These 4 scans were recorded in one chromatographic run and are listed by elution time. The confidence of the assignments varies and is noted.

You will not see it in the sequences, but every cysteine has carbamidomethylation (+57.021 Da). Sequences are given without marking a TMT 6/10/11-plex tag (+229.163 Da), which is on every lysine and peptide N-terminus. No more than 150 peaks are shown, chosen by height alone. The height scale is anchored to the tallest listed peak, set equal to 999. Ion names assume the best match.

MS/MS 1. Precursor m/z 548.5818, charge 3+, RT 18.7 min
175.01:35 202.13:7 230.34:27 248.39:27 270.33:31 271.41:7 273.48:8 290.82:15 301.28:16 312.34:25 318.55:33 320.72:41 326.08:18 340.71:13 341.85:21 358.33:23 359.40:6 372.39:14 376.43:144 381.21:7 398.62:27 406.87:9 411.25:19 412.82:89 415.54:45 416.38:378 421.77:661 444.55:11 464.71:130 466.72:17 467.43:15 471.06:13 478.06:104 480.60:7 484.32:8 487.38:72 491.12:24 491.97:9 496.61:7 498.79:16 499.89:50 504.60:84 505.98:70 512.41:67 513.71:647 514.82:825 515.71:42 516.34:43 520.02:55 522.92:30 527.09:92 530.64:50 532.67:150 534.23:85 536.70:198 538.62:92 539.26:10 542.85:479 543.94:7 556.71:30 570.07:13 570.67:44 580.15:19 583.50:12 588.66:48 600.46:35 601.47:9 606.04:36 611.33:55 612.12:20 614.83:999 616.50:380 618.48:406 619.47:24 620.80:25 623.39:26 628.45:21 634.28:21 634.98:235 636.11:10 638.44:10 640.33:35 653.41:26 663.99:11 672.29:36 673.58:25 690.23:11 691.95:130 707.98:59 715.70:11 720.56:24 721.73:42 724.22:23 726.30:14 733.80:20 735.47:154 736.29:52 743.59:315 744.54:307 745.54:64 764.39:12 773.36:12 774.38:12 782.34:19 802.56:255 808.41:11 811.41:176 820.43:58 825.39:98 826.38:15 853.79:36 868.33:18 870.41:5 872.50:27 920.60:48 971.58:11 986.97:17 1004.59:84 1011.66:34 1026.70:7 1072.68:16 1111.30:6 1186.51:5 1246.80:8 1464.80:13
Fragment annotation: -
Proposed peptide: no reliable match

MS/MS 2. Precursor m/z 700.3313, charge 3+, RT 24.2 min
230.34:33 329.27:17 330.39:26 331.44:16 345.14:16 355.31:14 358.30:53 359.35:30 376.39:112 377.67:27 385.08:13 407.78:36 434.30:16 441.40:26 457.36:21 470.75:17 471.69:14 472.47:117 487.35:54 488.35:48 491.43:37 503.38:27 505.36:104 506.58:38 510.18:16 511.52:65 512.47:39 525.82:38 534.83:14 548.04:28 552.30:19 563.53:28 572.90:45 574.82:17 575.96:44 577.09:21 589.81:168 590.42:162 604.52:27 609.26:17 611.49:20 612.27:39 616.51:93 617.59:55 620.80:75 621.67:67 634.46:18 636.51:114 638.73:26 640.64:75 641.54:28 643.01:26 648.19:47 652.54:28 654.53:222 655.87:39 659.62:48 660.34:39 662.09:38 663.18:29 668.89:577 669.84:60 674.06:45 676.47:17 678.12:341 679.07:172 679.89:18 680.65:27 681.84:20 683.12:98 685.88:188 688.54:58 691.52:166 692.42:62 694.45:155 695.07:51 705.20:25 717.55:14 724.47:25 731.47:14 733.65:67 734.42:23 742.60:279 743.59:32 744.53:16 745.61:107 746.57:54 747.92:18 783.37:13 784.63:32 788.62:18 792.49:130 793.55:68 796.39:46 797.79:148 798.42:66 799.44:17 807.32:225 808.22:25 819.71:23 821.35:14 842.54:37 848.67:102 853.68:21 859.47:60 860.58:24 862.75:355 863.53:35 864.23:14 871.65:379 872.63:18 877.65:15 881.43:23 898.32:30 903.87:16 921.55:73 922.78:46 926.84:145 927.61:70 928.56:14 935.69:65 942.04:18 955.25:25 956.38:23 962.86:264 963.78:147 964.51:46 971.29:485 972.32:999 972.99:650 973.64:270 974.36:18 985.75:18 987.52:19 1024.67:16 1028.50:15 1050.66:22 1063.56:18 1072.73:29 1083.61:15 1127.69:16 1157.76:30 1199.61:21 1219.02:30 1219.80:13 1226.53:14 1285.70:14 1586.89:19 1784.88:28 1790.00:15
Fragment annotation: 376.39: y1 +K, 505.36: y2 +E, 691.52: y4 +GE, 792.49: y5 +T, 921.55: y6 +E, 1072.73: y7 +E[+21.9819], 678.12: y10²⁺ +NPA, 742.60: y11²⁺ +E, 807.32: y12²⁺ +E, 871.65: y13²⁺ +E, 745.61: b4, 859.47: b5 +N, 589.81: b8²⁺ +PAE[+21.9819], 654.53: b9²⁺ +E, 862.75: b13²⁺, 668.89: y10-H2O²⁺, 842.54: b5-NH3, 330.39: a1, 616.51: b3 or y3-H2O, 797.79: b12²⁺ or y12-H2O²⁺, 694.45: prec-H2O³⁺, 692.42: y4 M+1, 746.57: b4 M+1, 793.55: y5 M+1, 860.58: b5 M+1
Proposed peptide: QEEENPAEETGEEK + a sodium ion in place of a proton (+21.982 Da) (site open) (high)
Protein: Alpha-endosulfine (Ensa, P60840)

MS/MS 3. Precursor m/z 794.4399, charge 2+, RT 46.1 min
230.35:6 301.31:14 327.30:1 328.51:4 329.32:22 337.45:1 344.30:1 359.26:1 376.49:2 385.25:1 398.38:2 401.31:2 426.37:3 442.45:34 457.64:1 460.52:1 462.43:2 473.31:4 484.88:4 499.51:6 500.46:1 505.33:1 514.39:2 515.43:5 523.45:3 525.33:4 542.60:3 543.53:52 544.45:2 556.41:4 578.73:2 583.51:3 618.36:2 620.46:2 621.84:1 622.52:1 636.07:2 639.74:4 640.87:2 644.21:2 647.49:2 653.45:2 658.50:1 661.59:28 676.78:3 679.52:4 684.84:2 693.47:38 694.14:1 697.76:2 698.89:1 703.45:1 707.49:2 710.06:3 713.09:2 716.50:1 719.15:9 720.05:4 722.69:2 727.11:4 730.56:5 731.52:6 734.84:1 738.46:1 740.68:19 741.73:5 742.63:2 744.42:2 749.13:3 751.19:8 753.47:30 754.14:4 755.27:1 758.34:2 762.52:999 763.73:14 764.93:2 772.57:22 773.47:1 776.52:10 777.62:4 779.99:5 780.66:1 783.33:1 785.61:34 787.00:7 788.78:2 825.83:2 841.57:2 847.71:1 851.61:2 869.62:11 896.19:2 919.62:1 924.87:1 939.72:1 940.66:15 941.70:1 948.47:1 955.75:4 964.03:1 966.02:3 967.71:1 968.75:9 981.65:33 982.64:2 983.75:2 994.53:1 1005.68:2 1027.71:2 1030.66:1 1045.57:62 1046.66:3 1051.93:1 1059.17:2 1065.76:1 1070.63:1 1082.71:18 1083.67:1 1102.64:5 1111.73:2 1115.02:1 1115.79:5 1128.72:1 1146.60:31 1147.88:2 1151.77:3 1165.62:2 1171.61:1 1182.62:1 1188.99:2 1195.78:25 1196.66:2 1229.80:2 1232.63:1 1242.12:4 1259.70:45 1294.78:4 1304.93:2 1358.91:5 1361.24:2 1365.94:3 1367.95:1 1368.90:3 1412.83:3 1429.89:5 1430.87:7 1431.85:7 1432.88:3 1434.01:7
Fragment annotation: 1045.57: y9, 1146.60: y10 +T, 1259.70: y11 +L, 329.32: b1 +V, 442.45: b2 +L, 543.53: b3 +T, 693.47: b10²⁺, 785.61: prec-H2O²⁺, 544.45: b3 M+1, 1046.66: y9 M+1
Proposed peptide: VLTPTQVM[+15.9949]NRPS (high)
PTMs: oxidation on M8
Protein: Phosphatidylethanolamine-binding protein 1 (Pebp1, P70296)

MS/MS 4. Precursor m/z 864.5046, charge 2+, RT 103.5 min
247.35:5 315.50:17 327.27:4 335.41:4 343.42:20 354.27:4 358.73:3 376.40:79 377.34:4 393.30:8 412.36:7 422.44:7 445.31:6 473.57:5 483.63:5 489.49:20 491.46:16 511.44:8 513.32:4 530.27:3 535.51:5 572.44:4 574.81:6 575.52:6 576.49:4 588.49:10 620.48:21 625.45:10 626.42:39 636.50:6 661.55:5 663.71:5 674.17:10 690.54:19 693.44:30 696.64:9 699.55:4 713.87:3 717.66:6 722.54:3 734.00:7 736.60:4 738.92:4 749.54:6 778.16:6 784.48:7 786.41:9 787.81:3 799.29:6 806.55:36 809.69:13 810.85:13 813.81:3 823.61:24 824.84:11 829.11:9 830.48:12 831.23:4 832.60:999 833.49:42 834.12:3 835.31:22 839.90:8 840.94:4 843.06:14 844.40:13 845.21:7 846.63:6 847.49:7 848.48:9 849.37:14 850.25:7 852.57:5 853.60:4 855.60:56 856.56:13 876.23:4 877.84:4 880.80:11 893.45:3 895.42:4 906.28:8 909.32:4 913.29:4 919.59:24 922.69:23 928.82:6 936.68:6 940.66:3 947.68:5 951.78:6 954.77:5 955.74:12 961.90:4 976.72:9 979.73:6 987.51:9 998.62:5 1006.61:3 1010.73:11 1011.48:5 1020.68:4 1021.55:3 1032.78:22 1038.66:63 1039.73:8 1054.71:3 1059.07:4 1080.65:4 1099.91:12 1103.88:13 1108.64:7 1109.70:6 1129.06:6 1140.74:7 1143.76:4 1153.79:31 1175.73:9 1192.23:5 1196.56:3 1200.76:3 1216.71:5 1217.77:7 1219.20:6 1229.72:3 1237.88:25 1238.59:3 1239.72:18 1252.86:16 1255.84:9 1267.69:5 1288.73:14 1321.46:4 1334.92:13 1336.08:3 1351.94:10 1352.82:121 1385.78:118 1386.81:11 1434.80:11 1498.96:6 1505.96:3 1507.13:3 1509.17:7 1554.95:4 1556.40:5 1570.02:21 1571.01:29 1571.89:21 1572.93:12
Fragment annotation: 376.40: y1 +K, 620.48: y3 +EN[+0.9840], 806.55: y5 +GE, 919.59: y6 +L, 1032.78: y7 +L, 1385.78: y11, 693.44: y11²⁺, 343.42: b1 +L, 922.69: b7, 1237.88: b10 +GEE, 1352.82: b11 +N[+0.9840], 855.60: prec-H2O²⁺, 377.34: y1 M+1, 1386.81: y11 M+1
Proposed peptide: LPANALLGEEN[+0.9840]K (very high)
PTMs: deamidation on N11
Protein: Long-chain specific acyl-CoA dehydrogenase, mitochondrial (Acadl, P51174)

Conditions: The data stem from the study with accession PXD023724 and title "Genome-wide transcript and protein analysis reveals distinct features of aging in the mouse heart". This sample is of Mus musculus origin. Recorded for this sample: strain: Diversity Outbred; material: heart; mixed in run: 10 mice of ages 6, 12 and 18 months, both sexes. Protein cleavage by trypsin. Recorded with CID fragmentation (instrument: Orbitrap Fusion). Fragment tolerance: 0.5 m/z.